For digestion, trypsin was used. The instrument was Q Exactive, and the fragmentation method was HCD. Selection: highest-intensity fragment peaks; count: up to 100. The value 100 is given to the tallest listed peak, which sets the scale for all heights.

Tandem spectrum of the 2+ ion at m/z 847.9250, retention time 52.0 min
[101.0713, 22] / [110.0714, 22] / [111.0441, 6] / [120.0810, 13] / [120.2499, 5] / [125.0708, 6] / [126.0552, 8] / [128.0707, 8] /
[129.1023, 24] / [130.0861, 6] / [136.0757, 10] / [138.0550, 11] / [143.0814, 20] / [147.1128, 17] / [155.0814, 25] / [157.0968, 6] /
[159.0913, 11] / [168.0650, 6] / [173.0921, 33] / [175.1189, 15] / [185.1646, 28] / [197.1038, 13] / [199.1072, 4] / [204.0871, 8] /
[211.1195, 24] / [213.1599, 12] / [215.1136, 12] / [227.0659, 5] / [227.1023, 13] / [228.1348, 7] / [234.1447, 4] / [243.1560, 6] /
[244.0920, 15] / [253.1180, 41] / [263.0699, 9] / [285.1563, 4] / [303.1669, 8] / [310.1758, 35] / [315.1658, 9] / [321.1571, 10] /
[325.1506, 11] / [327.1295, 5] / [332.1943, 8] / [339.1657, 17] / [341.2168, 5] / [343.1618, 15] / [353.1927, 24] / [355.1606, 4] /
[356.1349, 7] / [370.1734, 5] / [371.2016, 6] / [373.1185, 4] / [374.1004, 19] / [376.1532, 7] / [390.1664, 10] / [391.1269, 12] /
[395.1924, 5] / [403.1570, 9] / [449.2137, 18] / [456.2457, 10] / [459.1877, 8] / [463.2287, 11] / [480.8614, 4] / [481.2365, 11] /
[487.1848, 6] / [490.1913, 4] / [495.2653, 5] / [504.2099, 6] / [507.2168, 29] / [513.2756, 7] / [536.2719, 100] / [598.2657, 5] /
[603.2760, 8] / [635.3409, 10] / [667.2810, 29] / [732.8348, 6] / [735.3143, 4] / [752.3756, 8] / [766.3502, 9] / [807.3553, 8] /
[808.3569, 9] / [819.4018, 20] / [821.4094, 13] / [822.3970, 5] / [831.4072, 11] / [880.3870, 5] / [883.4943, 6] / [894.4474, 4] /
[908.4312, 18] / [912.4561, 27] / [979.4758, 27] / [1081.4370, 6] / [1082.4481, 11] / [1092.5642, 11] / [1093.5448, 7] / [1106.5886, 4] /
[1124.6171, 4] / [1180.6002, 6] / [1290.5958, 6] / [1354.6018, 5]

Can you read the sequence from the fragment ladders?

Since the precursor at m/z 847.9250 has charge 2+, its neutral mass is 1693.835 Da.

The y series goes from the C-terminus, and its starting value is water plus a proton (19.018):
y1 147.1128: +128.0950 = K
y2 310.1758: +163.0630 = Y
y4 536.2719: +226.0961 = a gap, perhaps E + P
y5 635.3409: +99.0690 = V
y ion 821.4094: +186.0685 = a gap, perhaps W, or A + D, or E + G
y ion 908.4312: +87.0218 = S
y ion 979.4758: +71.0446 = A
y ion 1092.5642: +113.0884 = L/I
Taking the last y ion from MH+ leaves 602.28 = a gap, not read here

Reading from the N-terminal end, the b series starts at a proton (1.007):
b2 213.1599: +212.1526 = a gap, perhaps L/I + V
b3 341.2168: +128.0569 = Q
b4 456.2457: +115.0289 = D
b5 603.2760: +147.0303 = M(+15.99)

Putting the steps together: <gap 212.1526>QDM[+15.9949]LAS<gap 186.0685>V<gap 226.0961>YK. This is not a full sequence. L is written for L/I.

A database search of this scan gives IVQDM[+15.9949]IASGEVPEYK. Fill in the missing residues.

The gap of 212.1526 is IV, calculated 212.152.
The gap of 186.0685 is GE, calculated 186.064.
The gap of 226.0961 is PE, calculated 226.095.
Total: 1693.823 Da calculated, 1693.835 Da from the precursor.

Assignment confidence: fairly high, 90%
Assignments:
101.07  immonium Q
129.10  y1-H2O+
130.09  y1-NH3+
136.08  immonium Y
147.11  y1+
185.16  a2+
213.16  b2+
310.18  y2+
341.22  b3+
343.16  int. VQD
376.15  int. DM[+15.9949]I
390.17  int. PEY
391.13  int. QDM[+15.9949]
456.25  b4+
481.24  y9-H2O++
504.21  int. QDM[+15.9949]I
536.27  y4+
603.28  b5+
635.34  y5+
732.83  y13-H2O++
821.41  y7+
908.43  y8+
979.48  y9+
1092.56  y10+
1354.60  y12+